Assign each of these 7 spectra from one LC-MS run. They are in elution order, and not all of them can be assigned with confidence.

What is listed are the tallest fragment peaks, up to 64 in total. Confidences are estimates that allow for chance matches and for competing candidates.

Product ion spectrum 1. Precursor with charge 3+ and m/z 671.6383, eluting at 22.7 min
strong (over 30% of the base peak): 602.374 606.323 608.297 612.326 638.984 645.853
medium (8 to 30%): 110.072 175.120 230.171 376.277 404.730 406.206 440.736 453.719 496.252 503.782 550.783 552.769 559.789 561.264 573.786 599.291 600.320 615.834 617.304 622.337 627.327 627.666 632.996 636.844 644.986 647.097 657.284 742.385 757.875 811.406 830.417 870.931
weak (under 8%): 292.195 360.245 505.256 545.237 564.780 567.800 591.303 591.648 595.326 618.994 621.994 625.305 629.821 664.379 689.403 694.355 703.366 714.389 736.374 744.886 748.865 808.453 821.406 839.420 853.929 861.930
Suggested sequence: [TMT6plex]-FNGGHS[Phospho]PTHS[Phospho]PEK[TMT6plex] (prob. 99%)
Ions assigned:
110.072	H immonium
230.171	intact tag
376.277	y1
404.730	y5-H3PO4(2+)
406.206	b6-H3PO4(2+)
453.719	y5(2+)
503.782	y7-H3PO4(2+)
505.256	b8-H3PO4(2+)
545.237	b8-H2O(2+)
552.769	y7(2+)
573.786	b9-H3PO4(2+)
602.374	y3
638.984	p-H3PO4(3+)
657.284	b10-H3PO4(2+)
714.389	a5
742.385	b5
808.453	y5-H3PO4
811.406	b6-H3PO4

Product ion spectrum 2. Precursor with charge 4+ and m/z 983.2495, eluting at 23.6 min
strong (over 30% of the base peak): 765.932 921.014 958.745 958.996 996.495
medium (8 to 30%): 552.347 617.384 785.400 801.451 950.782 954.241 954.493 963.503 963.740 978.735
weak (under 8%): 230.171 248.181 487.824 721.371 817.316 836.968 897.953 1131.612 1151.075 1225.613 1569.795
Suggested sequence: [Acetyl]-MEEGGRDK[TMT6plex]APVQPQQS[Phospho]PAAAPGGTDEK[TMT6plex]PSGK[TMT6plex] (prob. 90%)
Ions assigned:
230.171	intact tag
487.824	y5(2+)
552.347	y6(2+)
617.384	y4
721.371	b11(2+)
765.932	y11(2+)
785.400	b12(2+)
801.451	y12(2+)
817.316	b7
836.968	y13(2+)
897.953	b14(2+)
921.014	y15(2+)
996.495	b16-H3PO4(2+)
1569.795	b12

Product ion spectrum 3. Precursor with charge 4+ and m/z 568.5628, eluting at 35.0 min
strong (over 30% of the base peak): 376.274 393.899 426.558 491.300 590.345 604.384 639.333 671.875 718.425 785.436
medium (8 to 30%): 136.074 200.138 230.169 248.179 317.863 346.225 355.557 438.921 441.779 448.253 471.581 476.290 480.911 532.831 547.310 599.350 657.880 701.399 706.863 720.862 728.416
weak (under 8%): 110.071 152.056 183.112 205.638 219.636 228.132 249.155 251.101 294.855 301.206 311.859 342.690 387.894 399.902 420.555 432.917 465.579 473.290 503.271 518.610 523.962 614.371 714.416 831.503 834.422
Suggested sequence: [TMT6plex]-AHSK[TMT6plex]S[Phospho]LDYLNLDK[TMT6plex] (prob. 85%); or [TMT6plex]-AHS[Phospho]K[TMT6plex]SLDYLNLDK[TMT6plex] (prob. 10%)
The doubt is over which residue is modified.
Ions assigned (top candidate):
110.071	H immonium
136.074	Y immonium
200.138	internal-LN-CO
219.636	b2(2+)
228.132	internal-LN
230.169	intact tag
294.855	b4(3+)
301.206	b1
376.274	y1
426.558	b7(3+)
441.779	b4(2+)
473.290	y2-H2O
476.290	b5-H3PO4(2+)
480.911	b8(3+)
491.300	y2
518.610	b9(3+)
532.831	b6-H3PO4(2+)
590.345	b7-H3PO4(2+)
604.384	y3
639.333	b7(2+)
671.875	b8-H3PO4(2+)
701.399	y4-NH3
718.425	y4
720.862	b8(2+)
728.416	b9-H3PO4(2+)
785.436	b10-H3PO4(2+)
831.503	y5
834.422	b10(2+)

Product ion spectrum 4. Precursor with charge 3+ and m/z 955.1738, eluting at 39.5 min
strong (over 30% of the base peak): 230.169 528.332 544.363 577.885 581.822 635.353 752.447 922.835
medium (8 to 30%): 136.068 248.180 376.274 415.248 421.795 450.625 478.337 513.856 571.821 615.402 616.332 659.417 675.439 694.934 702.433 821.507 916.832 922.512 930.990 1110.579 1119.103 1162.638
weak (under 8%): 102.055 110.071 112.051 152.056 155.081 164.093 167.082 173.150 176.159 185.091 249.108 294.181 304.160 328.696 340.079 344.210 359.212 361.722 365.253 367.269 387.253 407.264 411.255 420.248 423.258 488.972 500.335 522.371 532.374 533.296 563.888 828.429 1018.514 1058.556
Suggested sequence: [TMT6plex]-NALPPVLTTVNGQS[Phospho]PPEHSAPAK[TMT6plex] (prob. 90%); or [TMT6plex]-NALPPVLT[Phospho]TVNGQSPPEHSAPAK[TMT6plex] (prob. 5%)
The doubt is over which residue is modified.
Ions assigned (top candidate):
102.055	E immonium
110.071	H immonium
230.169	intact tag
294.181	internal-PPV
344.210	b1
376.274	y1
387.253	a2
407.264	internal-LPPV
411.255	internal-PVLT
415.248	b2
420.248	y6(2+)
500.335	a3
528.332	b3
533.296	y8(2+)
544.363	y3
581.822	y9(2+)
615.402	y4
616.332	y10-H3PO4(2+)
702.433	y5
821.507	b6
922.512	p-H3PO4(3+)
1162.638	y9

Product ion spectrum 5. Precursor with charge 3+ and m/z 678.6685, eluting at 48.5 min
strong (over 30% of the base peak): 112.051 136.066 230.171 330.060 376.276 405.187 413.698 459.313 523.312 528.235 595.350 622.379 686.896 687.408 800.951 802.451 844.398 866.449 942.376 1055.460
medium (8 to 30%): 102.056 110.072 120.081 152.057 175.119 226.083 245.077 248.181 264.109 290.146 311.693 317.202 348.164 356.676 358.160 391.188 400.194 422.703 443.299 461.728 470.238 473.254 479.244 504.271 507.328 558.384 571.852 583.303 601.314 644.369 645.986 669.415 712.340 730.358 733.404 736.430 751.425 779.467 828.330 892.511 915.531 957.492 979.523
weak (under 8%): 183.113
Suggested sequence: [TMT6plex]-SSS[Phospho]QENLLDEVM[Oxidation]K[TMT6plex] (prob. 55%); or [TMT6plex]-SS[Phospho]SQENLLDEVM[Oxidation]K[TMT6plex] (prob. 40%)
The doubt is over which residue is modified.
Ions assigned (top candidate):
102.056	E immonium
230.171	intact tag
311.693	y3(2+)
317.202	b1
358.160	internal-LDE
376.276	y1
459.313	y2-CH4SO
473.254	b3-H3PO4
523.312	y2
558.384	y3-CH4SO
601.314	b4-H3PO4
622.379	y3
730.358	b5-H3PO4
733.404	y4-H2O
751.425	y4
802.451	y5-CH4SO
828.330	b5
844.398	b6-H3PO4
866.449	y5
915.531	y6-CH4SO
942.376	b6
957.492	b7-H3PO4
979.523	y6
1055.460	b7

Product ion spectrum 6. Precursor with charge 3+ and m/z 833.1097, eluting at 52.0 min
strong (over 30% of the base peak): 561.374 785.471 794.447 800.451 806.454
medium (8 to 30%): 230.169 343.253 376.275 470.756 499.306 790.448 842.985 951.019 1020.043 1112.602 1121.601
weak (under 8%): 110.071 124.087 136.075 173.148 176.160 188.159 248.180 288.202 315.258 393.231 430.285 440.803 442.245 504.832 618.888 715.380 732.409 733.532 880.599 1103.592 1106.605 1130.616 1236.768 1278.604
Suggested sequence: [TMT6plex]-LSS[Phospho]TDDGYIDLQFK[TMT6plex]K[TMT6plex] (prob. 95%)
Ions assigned:
136.075	Y immonium
230.169	intact tag
315.258	a1
343.253	b1
376.275	y1
430.285	b2
440.803	y3(2+)
499.306	b3-H3PO4
504.832	y4(2+)
561.374	y5(2+)
618.888	y6(2+)
715.380	b5-H3PO4
733.532	y2
785.471	y9(2+)
800.451	p-H3PO4(3+)
842.985	y10(2+)
880.599	y3
951.019	y12(2+)
1236.768	y6
1278.604	b10-H3PO4

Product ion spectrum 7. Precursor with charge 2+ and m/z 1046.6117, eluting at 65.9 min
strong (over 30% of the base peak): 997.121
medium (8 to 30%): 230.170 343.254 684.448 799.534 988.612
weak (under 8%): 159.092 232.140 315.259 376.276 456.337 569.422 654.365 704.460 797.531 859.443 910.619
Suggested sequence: [TMT6plex]-IILDLISES[Phospho]PIK[TMT6plex]GR (prob. 85%); or [TMT6plex]-IILDLIS[Phospho]ESPIK[TMT6plex]GR (prob. 15%)
The doubt is over which residue is modified.
Ions assigned (top candidate):
230.170	intact tag
232.140	y2
315.259	a1
343.254	b1
456.337	b2
569.422	b3
684.448	b4
797.531	b5
799.534	y5
910.619	b6

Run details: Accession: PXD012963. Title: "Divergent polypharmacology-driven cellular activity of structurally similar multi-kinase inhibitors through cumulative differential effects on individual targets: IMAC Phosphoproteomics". The biological source of the sample is Homo sapiens. The sample: strain: NCI-H1155; material: cells; health: lung cancer cell line; dose: 1 µM; time: 3 h; extract: IMAC phosphopeptide enrichment; tmt channels: DMSO vehicle, foretinib, cabozantinib (duplicates each). Digestion protease: trypsin. Source instrument: Q Exactive.